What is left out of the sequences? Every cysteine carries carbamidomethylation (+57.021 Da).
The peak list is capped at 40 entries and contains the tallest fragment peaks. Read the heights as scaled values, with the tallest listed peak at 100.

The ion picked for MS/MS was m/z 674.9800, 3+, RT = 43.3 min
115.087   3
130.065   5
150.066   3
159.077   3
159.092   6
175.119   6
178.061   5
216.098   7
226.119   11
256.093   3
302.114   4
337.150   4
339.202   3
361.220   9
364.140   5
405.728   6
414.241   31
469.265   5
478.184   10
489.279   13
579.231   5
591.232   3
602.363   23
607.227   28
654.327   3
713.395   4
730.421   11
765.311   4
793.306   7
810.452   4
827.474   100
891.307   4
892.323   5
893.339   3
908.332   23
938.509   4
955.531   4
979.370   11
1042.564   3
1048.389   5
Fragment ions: 159.077 internal AS, 159.092 imm W, 175.119 y1, 216.098 internal SQ, 226.119 internal QP, 302.114 internal WD, 339.202 internal PQL, 361.220 y3, 405.728 y7-NH3²⁺, 414.241 y7²⁺, 469.265 y8-H2O²⁺, 489.279 y4, 591.232 b4-H2O, 602.363 y5, 713.395 y6-NH3, 730.421 y6, 810.452 y7-NH3, 827.474 y7, 938.509 y8-NH3, 955.531 y8, 1042.564 y9
Peptide call: [Acetyl]-HWNEWDASQPQLQSVR
Chance of being right: 90%
Lower-ranked matches: nothing close
Mass error: -8.0 ppm
Intensity explained: 65%
Cleavages seen: 8 of 15
Taxon: Homo sapiens
Neutral mass: 2021.918 Da

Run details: Species: Homo sapiens. Protein digestion was performed with trypsin. The peptide ions were fragmented by HCD.